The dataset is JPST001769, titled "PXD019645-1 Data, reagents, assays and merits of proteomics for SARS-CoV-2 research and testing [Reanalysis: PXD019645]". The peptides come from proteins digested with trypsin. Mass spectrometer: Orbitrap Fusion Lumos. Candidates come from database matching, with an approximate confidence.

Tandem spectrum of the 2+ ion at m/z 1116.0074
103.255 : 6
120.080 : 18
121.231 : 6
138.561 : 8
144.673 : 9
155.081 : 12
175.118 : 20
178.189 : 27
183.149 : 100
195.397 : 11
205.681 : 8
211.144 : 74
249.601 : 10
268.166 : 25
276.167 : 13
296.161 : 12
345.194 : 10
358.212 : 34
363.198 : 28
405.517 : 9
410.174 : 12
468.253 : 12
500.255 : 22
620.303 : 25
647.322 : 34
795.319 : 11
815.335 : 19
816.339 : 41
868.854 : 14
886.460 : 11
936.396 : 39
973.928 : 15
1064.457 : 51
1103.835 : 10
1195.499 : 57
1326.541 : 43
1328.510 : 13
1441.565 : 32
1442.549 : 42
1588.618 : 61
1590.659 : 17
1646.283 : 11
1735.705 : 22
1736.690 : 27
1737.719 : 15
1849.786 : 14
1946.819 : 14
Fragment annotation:
y1 +R	175.12
y2 +T	276.17
y3 +S	363.20
y4 +H	500.26
y5 +F	647.32
y7 +C[+57.0215]E	936.40
y8 +Q	1064.46
y9 +M	1195.50
y10 +M	1326.54
y11 +D	1441.57
y12 +F	1588.62
y13 +F	1735.71
y3-H2O	345.19
b2-H2O	155.08
b3-H2O	268.17
internal IP-CO	183.15
internal IP	211.14
internal PIF	358.21
internal FFD	410.17
internal PIFFD	620.30
immonium F	120.08
Putative IDs:
* ATIPIFFDMMQC[+57.0215]EFHSTR - 0.99
Formula: C99H147N25O28S3
Precursor mass error: -0.3 ppm
Share of listed intensity explained: 65%
Residues whose order the peaks leave open: A1-I5, C12-E13